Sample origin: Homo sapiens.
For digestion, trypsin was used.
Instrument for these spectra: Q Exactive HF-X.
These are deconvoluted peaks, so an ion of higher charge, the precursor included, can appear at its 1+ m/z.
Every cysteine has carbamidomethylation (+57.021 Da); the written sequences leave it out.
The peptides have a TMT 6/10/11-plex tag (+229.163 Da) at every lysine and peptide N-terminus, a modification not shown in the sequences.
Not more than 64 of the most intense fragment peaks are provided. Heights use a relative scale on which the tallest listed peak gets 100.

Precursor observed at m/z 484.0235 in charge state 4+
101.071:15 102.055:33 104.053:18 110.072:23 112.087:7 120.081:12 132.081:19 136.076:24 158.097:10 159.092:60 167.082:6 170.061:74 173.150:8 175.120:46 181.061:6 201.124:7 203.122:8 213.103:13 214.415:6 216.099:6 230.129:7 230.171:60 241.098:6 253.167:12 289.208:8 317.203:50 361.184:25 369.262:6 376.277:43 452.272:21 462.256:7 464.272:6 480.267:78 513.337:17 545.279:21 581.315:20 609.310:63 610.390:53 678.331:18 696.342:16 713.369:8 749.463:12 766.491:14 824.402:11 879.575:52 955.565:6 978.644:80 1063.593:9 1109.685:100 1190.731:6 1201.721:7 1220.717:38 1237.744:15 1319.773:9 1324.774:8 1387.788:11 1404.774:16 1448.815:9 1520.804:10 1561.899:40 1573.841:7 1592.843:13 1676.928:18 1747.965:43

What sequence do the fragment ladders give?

Precursor (4+) at m/z 484.0235: neutral mass 1932.065 Da.

y series read C-terminus first; origin at water plus a proton (19.018):
y1 376.277: +357.259 = K(+229.16)
y2 513.337: +137.060 = H
y3 610.390: +97.053 = P
y4 766.491: +156.101 = R
y5 879.575: +113.084 = L/I
y6 978.644: +99.069 = V
y7 1109.685: +131.041 = M
y8 1237.744: +128.059 = Q
y9 1324.774: +87.030 = S
MH+ minus the last y ion: 608.30 = a gap that this step does not resolve

b series, reading in from the N-terminus, initial value a proton (1.007):
b1 317.203: +316.196 = S with the terminal +229.16
b2 480.267: +163.064 = Y
b3 609.310: +129.043 = E
b4 696.342: +87.032 = S
b5 824.402: +128.060 = Q

Match: SYESQMVIRPHK, calculated mass 1932.066 Da. The mass differences alone cannot distinguish L from I.

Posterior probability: 0.99
Peak identities: 1109.685 = y7; 978.644 = y6; 480.267 = b2; 609.310 = b3; 230.171 = whole tag; 610.390 = y3; 879.575 = y5; 317.203 = b1; 376.277 = y1; 1220.717 = y8-NH3; 102.055 = Imm-E; 136.076 = Imm-Y; 110.072 = Imm-H; 452.272 = a2; 581.315 = a3; 104.053 = Imm-M; 678.331 = b4-H2O; 513.337 = y2; 696.342 = b4; 1237.744 = y8; 101.071 = Imm-Q; 766.491 = y4; 749.463 = y4-NH3; 824.402 = b5; 1324.774 = y9; 289.208 = a1; 112.087 = Imm-R-NH3; 462.256 = b2-H2O; 216.099 = int SQ; 369.262 = int VIR